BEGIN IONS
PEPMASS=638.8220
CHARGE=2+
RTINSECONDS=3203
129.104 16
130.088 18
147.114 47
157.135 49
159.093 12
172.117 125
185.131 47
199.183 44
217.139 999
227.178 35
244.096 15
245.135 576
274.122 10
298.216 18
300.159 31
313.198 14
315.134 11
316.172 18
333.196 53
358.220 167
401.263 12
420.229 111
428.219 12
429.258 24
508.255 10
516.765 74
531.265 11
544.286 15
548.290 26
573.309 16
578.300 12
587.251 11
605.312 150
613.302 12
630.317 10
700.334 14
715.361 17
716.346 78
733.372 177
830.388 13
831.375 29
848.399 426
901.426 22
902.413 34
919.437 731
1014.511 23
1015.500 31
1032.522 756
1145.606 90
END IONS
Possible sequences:
1) MLLADQGQSWK	99%
Mass error: +1.0 ppm
Intensity explained: 96%
Precursor neutral mass: 1275.629 Da
Order taken from the database: none
Peak assignments: 129.104 = y1-H2O+, 130.088 = y1-NH3+, 147.114 = y1+, 157.135 = internal LA-CO, 159.093 = imm W, 185.131 = internal LA, 199.183 = internal LL-CO, 217.139 = a2+, 227.178 = internal LL, 244.096 = internal DQ, 245.135 = b2+, 274.122 = internal SW, 298.216 = internal LLA, 300.159 = internal LAD, 315.134 = internal ADQ, 316.172 = y2-NH3+, 333.196 = y2+, 358.220 = b3+, 401.263 = a4+, 420.229 = y3+, 428.219 = internal LADQ, 429.258 = b4+, 508.255 = y9-NH3++, 516.765 = y9++, 531.265 = y4-NH3+, 544.286 = b5+, 548.290 = y4+, 573.309 = y10++, 605.312 = y5+, 630.317 = precursor-NH3++, 715.361 = y6-H2O+, 716.346 = y6-NH3+, 733.372 = y6+, 830.388 = y7-H2O+, 831.375 = y7-NH3+, 848.399 = y7+, 901.426 = y8-H2O+, 902.413 = y8-NH3+, 919.437 = y8+, 1014.511 = y9-H2O+, 1015.500 = y9-NH3+, 1032.522 = y9+, 1145.606 = y10+

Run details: The sample comes from Homo sapiens. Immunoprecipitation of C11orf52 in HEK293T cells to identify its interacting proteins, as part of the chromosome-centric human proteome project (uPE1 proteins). Recorded for this sample: strain: HEK293T; material: cells. enzyme=trypsin. Instrument: Orbitrap Fusion Lumos.